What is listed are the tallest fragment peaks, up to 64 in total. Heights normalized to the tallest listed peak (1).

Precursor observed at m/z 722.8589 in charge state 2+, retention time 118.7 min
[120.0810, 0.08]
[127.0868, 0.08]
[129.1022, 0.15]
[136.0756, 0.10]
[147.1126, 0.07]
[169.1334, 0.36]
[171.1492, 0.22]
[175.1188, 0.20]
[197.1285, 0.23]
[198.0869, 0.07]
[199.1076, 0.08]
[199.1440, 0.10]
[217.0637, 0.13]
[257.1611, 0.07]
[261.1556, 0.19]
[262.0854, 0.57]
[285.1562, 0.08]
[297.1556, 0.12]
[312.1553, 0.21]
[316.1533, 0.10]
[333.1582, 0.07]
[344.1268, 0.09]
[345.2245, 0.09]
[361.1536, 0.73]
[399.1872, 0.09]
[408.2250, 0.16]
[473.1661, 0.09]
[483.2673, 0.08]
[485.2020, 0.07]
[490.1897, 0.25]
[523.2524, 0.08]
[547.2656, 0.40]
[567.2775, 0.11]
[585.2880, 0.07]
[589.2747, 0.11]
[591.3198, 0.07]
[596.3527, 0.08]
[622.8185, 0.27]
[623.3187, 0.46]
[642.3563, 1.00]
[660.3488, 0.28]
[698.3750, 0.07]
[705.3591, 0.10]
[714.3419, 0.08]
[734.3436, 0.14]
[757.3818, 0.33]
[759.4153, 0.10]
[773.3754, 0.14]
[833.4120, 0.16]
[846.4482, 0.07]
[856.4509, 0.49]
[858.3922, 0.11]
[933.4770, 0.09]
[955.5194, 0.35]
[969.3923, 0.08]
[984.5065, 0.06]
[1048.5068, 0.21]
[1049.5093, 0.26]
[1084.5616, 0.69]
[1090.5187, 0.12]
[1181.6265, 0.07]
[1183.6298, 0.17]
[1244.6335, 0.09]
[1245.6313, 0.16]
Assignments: 175.12 [y1] | 345.22 [y3] | 642.36 [y6] | 757.38 [y7] | 856.45 [y8] | 955.52 [y9] | 1084.56 [y10] | 1183.63 [y11] | 262.09 [b2] | 361.15 [b3] | 198.09 [b2-CH4SO] | 297.16 [b3-CH4SO] | 344.13 [b3-NH3] | 473.17 [b4-NH3] | 333.16 [a3] | 714.34 [precursor-NH3(2+)] | 312.16 [int VDP]
Rank 1: M[+15.9949]NVEVVDPAEGIR - 0.99
Intensity explained: 45% | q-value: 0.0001 | Measured neutral mass: 1443.703 Da | Order not shown by the fragments: M1-N2, P8-E10, G11-I12
Likely co-fragmented peptide: VVPVDSSVLGPM[+15.9949]AR, charge 2, m/z 721.89; its peaks: 199.14 [b2] | 547.27 [y5] | 660.35 [y6] | 759.42 [y7] | 846.45 [y8] | 933.48 [y9] | 1048.51 [y10] | 1244.63 [y12]

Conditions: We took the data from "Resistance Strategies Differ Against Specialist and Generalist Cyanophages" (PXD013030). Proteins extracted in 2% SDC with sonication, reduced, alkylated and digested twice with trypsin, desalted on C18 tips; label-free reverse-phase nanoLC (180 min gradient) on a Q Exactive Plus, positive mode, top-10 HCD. The sample: organism: Synechococcus; treatment: uninfected. The sample was digested using trypsin. Peptide fragmentation: HCD.